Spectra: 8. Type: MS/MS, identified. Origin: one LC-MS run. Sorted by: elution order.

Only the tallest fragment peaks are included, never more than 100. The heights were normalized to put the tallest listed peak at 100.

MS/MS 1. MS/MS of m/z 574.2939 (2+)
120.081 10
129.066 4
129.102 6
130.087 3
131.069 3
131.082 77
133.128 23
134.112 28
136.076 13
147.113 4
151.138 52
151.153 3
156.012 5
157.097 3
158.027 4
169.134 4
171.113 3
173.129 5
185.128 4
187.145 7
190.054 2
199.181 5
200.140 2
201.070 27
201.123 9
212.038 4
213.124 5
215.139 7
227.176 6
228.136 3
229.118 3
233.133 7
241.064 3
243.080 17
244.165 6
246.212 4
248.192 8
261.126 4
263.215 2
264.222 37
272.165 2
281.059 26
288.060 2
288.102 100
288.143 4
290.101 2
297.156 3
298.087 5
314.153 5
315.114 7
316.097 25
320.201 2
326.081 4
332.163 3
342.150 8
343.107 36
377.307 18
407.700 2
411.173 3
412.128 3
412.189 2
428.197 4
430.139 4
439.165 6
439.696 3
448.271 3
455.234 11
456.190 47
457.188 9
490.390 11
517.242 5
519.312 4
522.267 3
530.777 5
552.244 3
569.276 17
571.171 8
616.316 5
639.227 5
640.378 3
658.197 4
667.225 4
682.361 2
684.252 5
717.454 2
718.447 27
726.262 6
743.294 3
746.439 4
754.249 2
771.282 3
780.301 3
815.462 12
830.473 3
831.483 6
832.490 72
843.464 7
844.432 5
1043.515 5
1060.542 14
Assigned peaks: y1-H2O = 133.128 | y1-NH3 = 134.112 | y1 = 151.138 | int. LL-CO = 199.181 | int. LL = 227.176 | y2-H2O = 246.212 | y2 = 264.222 | a2 = 288.102 | b2-H2O = 298.087 | int. C[+125.0477]L-CO = 314.153 | int. C[+125.0477]N-CO = 315.114 | b2 = 316.097 | int. C[+125.0477]L = 342.150 | int. C[+125.0477]N = 343.107 | y3 = 377.307 | b3-H2O = 412.128 | b3 = 430.139 | int. C[+125.0477]LL = 455.234 | int. NC[+125.0477]L = 456.190 | y4 = 490.390 | y7-NH3++ = 522.267 | y7++ = 530.777 | int. NC[+125.0477]LL = 569.276 | b4 = 658.197 | int. C[+125.0477]NC[+125.0477]L = 684.252 | y5 = 718.447 | b5-NH3 = 754.249 | b5 = 771.282 | y6-NH3 = 815.462 | y6 = 832.490 | y7-NH3 = 1043.515 | y7 = 1060.542
Plausible peptides:
1. SC[+125.0477]NC[+125.0477]LLLK[+4.0251]	0.90

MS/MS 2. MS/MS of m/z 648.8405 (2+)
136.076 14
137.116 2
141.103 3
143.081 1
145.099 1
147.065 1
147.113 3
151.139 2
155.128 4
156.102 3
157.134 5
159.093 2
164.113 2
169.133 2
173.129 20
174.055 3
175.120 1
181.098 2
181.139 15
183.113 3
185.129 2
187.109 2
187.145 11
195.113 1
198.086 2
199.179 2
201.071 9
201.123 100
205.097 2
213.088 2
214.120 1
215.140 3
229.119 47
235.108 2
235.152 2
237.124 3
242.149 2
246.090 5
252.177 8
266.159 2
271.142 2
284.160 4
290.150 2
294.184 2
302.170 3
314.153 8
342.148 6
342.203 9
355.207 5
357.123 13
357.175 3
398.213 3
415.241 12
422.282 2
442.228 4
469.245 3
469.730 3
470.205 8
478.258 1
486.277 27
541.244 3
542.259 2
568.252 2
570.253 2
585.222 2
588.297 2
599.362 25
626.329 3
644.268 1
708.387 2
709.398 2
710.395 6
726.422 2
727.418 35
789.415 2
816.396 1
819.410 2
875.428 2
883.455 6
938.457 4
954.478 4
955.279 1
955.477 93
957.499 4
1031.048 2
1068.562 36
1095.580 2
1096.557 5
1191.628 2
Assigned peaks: immonium Y = 136.076 | int. IA-CO = 157.134 | y1-NH3 = 164.113 | y1 = 181.139 | int. IA = 185.129 | a2 = 201.123 | b2 = 229.119 | int. AY = 235.108 | y2-NH3 = 235.152 | int. QI = 242.149 | y2 = 252.177 | int. IC[+125.0477]-CO = 314.153 | int. IC[+125.0477] = 342.148 | b3 = 342.203 | int. C[+125.0477]Q = 357.123 | y3-NH3 = 398.213 | y3 = 415.241 | y7-NH3++ = 469.730 | int. IC[+125.0477]Q = 470.205 | y4 = 486.277 | int. C[+125.0477]QIA = 541.244 | y5 = 599.362 | y6-NH3 = 710.395 | y6 = 727.418 | y7-NH3 = 938.457 | y7 = 955.477 | y8 = 1068.562
Plausible peptides:
1. DIIC[+125.0477]QIAYAR[+6.0201]	0.90

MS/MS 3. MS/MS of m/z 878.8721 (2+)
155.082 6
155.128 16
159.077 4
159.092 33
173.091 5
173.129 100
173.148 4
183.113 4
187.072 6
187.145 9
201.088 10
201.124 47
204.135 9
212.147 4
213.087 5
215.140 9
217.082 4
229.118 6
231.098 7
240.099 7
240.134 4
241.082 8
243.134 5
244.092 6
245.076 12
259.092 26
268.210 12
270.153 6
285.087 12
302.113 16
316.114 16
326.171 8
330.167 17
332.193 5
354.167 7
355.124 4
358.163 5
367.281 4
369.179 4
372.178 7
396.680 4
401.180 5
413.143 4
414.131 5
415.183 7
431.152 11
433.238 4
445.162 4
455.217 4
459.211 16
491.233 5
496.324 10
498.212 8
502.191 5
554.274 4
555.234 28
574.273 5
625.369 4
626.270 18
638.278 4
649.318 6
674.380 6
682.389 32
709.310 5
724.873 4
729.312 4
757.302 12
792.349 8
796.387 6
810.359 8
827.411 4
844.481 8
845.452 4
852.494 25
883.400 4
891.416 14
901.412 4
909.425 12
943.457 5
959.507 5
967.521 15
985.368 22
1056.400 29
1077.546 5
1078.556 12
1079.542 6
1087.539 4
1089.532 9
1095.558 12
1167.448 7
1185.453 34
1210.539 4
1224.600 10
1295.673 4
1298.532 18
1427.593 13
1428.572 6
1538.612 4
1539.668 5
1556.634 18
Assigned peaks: y1 = 155.128 | int. EA-CO = 173.091 | a2 = 173.129 | b2-H2O = 183.113 | int. EA = 201.088 | b2 = 201.124 | int. EI-CO = 215.140 | int. VE = 229.118 | int. EE-CO = 231.098 | int. EE-H2O = 241.082 | int. EI = 243.134 | int. EE = 259.092 | y2 = 270.153 | b3 = 330.167 | int. EEI-H2O = 354.167 | int. VEE = 358.163 | int. EEI = 372.178 | b4 = 459.211 | y3 = 498.212 | b5-H2O = 554.274 | y4 = 555.234 | y5 = 626.270 | y6 = 757.302 | y7 = 985.368 | y8 = 1056.400 | y9-H2O = 1167.448 | y9 = 1185.453 | y10 = 1298.532 | y11 = 1427.593 | y12-H2O = 1538.612 | y12 = 1556.634
Plausible peptides:
1. TVEEIEAC[+125.0477]MAGC[+125.0477]DK[+8.0142]	0.90

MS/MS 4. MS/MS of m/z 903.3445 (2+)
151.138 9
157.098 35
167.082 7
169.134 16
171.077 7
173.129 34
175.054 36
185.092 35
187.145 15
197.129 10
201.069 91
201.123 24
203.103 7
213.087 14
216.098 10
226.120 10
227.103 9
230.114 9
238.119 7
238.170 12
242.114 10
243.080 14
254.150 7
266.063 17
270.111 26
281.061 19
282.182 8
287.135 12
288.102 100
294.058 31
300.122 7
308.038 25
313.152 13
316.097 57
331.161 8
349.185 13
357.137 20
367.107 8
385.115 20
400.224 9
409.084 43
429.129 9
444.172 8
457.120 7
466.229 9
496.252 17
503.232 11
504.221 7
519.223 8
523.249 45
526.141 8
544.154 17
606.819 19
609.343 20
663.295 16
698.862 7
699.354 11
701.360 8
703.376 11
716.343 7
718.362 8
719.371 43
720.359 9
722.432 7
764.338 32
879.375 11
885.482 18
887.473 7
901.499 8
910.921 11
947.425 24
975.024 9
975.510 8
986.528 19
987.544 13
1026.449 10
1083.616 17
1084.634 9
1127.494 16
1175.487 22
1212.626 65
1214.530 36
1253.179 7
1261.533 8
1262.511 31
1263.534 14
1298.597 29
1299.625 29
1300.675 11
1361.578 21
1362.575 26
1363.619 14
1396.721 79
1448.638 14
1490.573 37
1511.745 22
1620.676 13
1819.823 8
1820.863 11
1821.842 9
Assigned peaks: y1 = 151.138 | y2 = 238.170 | int. PVG = 254.150 | a2 = 288.102 | b2 = 316.097 | y3 = 466.229 | y4 = 523.249 | b3-H2O = 526.141 | b3 = 544.154 | y6-H2O = 701.360 | y6 = 719.371 | y7 = 947.425 | y8 = 1175.487 | y9 = 1262.511 | y10 = 1490.573
Plausible peptides:
1. SC[+125.0477]C[+125.0477]SC[+125.0477]C[+125.0477]PVGC[+125.0477]SK[+4.0251]	0.90

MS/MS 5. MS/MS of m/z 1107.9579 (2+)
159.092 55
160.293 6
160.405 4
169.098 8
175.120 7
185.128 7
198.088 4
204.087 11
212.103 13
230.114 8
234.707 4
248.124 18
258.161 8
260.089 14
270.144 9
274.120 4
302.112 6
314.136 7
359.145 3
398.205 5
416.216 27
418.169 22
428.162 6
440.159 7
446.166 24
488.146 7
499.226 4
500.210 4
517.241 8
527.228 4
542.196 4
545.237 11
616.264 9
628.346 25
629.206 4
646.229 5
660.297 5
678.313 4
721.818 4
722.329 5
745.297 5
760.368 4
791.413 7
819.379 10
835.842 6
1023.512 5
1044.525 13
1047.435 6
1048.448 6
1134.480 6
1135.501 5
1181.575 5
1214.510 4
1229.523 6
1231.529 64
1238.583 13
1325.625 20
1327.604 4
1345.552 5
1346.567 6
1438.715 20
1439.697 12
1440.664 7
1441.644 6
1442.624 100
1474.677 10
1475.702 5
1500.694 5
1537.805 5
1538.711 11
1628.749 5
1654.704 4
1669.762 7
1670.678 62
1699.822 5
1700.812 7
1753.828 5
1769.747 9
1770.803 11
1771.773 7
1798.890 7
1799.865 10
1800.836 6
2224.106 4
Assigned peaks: immonium W = 159.092 | y1 = 185.128 | int. PN = 212.103 | b3 = 260.089 | int. DW-CO = 274.120 | int. DW = 302.112 | b4-H2O = 428.162 | int. C[+125.0477]PN = 440.159 | b4 = 446.166 | a5 = 517.241 | b5-H2O = 527.228 | b5 = 545.237 | y10++ = 616.264 | y12++ = 721.818 | y7 = 819.379 | y13++ = 835.842 | y8 = 1047.435 | y9 = 1134.480 | y10-NH3 = 1214.510 | y10 = 1231.529 | y11 = 1345.552 | y12 = 1442.624 | y13 = 1670.678 | y14 = 1769.747
Plausible peptides:
1. SGDWVC[+125.0477]PNPSC[+125.0477]GNMNFAR[+10.0083]	0.90

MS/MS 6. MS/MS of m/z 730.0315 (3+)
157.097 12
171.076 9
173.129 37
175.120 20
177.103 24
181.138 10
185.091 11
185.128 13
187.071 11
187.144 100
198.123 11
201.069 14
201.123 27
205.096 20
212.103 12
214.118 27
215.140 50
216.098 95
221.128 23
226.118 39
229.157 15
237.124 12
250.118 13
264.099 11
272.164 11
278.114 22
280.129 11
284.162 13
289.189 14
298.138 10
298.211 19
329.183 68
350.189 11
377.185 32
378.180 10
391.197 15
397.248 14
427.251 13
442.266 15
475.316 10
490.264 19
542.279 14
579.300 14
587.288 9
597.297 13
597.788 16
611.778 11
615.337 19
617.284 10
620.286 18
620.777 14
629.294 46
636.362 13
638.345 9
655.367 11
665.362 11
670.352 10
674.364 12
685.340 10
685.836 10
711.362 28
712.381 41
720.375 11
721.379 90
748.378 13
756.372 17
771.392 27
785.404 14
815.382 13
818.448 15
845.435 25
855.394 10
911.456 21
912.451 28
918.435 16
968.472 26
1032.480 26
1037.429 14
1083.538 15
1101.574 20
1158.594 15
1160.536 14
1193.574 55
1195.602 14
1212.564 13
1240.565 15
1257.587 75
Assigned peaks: y1 = 185.128 | b2 = 216.098 | y2 = 298.211 | b3 = 329.183 | y6-H2O++ = 377.185 | int. NYL = 391.197 | y3 = 427.251 | b4 = 442.266 | int. IVNY = 490.264 | y4 = 542.279 | y10-CH4SO++ = 597.297 | y10-H2O++ = 620.286 | y10-NH3++ = 620.777 | y10++ = 629.294 | b6-NH3 = 638.345 | b6 = 655.367 | y5 = 670.352 | y11++ = 685.836 | y6 = 771.392 | y13-H2O++ = 815.382 | b7 = 818.448 | y7 = 918.435 | y8-CH4SO = 968.472 | y8 = 1032.480 | y9 = 1160.536 | y10-NH3 = 1240.565 | y10 = 1257.587
Plausible peptides:
1. TNLIVNYLPQNM(+15.99)TQDELR(+10.01)	0.90

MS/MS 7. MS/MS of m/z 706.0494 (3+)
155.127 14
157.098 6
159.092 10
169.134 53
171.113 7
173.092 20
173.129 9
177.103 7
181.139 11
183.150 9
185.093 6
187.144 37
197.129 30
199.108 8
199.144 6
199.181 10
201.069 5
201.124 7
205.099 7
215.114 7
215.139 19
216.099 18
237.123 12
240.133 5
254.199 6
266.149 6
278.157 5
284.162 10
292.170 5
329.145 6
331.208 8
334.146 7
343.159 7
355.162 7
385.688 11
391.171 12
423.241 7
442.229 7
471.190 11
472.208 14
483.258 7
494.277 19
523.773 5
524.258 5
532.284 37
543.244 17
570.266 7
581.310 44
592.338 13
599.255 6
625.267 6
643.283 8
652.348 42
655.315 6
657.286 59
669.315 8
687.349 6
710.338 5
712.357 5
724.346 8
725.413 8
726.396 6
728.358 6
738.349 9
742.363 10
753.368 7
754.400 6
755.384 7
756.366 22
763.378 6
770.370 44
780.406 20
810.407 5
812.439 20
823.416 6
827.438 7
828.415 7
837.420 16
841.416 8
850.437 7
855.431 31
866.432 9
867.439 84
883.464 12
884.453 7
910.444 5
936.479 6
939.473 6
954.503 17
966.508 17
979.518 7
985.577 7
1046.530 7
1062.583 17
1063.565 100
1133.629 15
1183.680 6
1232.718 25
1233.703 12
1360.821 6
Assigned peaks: b2 = 173.092 | y1 = 181.139 | int. PVS-H2O = 266.149 | int. PVS = 284.162 | y2-NH3 = 292.170 | y3 = 423.241 | int. IEC[+125.0477] = 471.190 | int. PVSQA = 483.258 | y4 = 494.277 | y10-NH3++ = 523.773 | y10++ = 532.284 | y5 = 581.310 | b5-H2O = 625.267 | b5 = 643.283 | y6 = 652.348 | b6-H2O = 738.349 | b6 = 756.366 | y7-NH3 = 763.378 | y7 = 780.406 | a7 = 827.438 | b7-H2O = 837.420 | b7 = 855.431 | y8 = 867.439 | b8 = 954.503 | y9 = 966.508 | y10-NH3 = 1046.530 | y10 = 1063.565
Plausible peptides:
1. TAIEC[+125.0477]LVVVPVSQASANQR[+6.0201]	0.90

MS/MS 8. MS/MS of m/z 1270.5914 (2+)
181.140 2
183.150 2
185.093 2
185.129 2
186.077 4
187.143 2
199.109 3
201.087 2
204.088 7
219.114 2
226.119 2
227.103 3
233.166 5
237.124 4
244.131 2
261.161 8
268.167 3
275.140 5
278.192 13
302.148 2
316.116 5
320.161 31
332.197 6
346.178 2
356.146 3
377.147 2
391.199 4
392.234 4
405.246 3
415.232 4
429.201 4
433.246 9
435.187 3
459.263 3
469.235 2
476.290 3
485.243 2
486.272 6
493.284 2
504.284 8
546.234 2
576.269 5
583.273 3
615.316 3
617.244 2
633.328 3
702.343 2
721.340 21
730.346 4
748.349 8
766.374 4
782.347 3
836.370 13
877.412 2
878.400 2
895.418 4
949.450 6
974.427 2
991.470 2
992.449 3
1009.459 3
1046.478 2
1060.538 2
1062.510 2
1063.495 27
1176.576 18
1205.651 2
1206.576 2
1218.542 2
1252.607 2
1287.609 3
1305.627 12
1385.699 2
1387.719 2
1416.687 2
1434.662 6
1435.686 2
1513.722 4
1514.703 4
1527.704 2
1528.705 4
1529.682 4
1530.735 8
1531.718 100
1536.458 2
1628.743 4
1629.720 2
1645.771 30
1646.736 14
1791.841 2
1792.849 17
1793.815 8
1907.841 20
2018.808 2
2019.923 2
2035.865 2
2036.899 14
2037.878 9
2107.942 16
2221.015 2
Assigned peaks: y1 = 181.140 | int. LA = 185.129 | int. PE-CO = 199.109 | int. AE = 201.087 | int. AF = 219.114 | int. PE = 227.103 | y2-NH3 = 261.161 | y2 = 278.192 | b3-H2O = 302.148 | int. AED = 316.116 | b3 = 320.161 | int. AFL = 332.197 | int. PEE = 356.146 | int. DFN = 377.147 | y3 = 392.234 | b4-H2O = 415.232 | int. LAED = 429.201 | b4 = 433.246 | a5 = 476.290 | b5-H2O = 486.272 | y4 = 493.284 | b5 = 504.284 | int. PEEIN = 583.273 | b6-H2O = 615.316 | b6 = 633.328 | y5 = 721.340 | b7-H2O = 730.346 | b7 = 748.349 | y12++ = 766.374 | y6 = 836.370 | b8-H2O = 877.412 | b8 = 895.418 | y7 = 949.450 | b9-NH3 = 992.449 | b9 = 1009.459 | y8-NH3 = 1046.478 | y8 = 1063.495 | y9 = 1176.576 | b11-NH3 = 1218.542 | y10-H2O = 1287.609 | y10 = 1305.627 | y11 = 1434.662 | y12-H2O = 1513.722 | y12-NH3 = 1514.703 | y12 = 1531.718 | y13-NH3 = 1628.743 | y13 = 1645.771 | y14 = 1792.849 | y15 = 1907.841 | y16 = 2036.899 | y17 = 2107.942 | y18 = 2221.015
Plausible peptides:
1. TAFLAEDFNPEEINLDC[+125.0477]TNPR[+6.0201]	0.90

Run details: Organism(s): Homo sapiens. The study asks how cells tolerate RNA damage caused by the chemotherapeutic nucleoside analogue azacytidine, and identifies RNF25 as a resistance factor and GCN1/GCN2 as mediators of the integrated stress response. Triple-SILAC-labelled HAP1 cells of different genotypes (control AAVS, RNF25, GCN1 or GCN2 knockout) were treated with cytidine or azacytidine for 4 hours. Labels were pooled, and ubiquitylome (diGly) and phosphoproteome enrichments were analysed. The sample: strain: HAP1; material: cells; dose: 5 µM; time: 4 hours; extract: diGly (ubiquitin remnant) peptide enrichment. For digestion, trypsin was used. Instrument: Q Exactive Plus (fragmentation by HCD).